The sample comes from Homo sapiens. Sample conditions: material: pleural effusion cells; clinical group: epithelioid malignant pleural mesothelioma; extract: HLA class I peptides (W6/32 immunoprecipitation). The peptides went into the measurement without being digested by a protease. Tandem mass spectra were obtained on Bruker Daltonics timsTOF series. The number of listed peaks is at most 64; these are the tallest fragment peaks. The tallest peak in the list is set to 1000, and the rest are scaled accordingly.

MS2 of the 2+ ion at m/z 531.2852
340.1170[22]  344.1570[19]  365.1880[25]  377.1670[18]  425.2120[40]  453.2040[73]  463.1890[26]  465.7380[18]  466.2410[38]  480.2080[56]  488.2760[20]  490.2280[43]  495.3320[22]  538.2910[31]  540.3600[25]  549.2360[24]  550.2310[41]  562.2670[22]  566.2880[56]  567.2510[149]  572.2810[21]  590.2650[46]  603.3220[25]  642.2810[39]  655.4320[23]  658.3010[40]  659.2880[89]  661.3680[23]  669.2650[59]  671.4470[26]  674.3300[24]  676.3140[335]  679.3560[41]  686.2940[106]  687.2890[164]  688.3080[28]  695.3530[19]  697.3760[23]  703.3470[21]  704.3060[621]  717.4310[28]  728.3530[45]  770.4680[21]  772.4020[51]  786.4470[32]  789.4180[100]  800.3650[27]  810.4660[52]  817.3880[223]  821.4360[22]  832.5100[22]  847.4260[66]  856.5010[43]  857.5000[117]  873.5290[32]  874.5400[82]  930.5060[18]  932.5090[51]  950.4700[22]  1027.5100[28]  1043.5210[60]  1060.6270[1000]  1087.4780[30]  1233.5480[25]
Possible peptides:
1) NHLDSHILL - tentative, 50%
2) NHLDSHLLL - tentative, 50%
These differ only by I and L, which have the same mass.
Peak annotations under the best match: 340.1170 internal DSH | 344.1570 b6-NH3(2+) | 365.1880 b3 | 453.2040 internal HLDS | 463.1890 b4-NH3 | 465.7380 b8(2+) | 480.2080 b4 | 495.3320 y4 | 549.2360 b5-H2O | 550.2310 b5-NH3 | 567.2510 b5 | 676.3140 a6 | 679.3560 y6-H2O | 686.2940 b6-H2O | 687.2890 b6-NH3 | 697.3760 y6 | 704.3060 b6 | 800.3650 b7-NH3 | 810.4660 y7 | 817.3880 b7 | 930.5060 b8